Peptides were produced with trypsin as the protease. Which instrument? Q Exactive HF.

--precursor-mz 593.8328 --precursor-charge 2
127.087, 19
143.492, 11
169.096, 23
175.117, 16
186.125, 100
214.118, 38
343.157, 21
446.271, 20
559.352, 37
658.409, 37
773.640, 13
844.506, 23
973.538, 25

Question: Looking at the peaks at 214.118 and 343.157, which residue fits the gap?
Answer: That is a gap of 129.039, so it matches glutamate (E) (residue mass 129.043).

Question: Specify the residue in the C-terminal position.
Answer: Arginine, i.e. R.

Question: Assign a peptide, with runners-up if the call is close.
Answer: NVEWVIGTLR [99%]

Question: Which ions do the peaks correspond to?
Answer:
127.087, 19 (?)
143.492, 11 (?)
169.096, 23 (?)
175.117, 16 (y1)
186.125, 100 (a2)
214.118, 38 (b2)
343.157, 21 (b3)
446.271, 20 (y4)
559.352, 37 (y5)
658.409, 37 (y6)
773.640, 13 (?)
844.506, 23 (y7)
973.538, 25 (y8)

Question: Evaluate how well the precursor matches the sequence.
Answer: Calculated m/z 593.8326 implies an error of +0.4 ppm.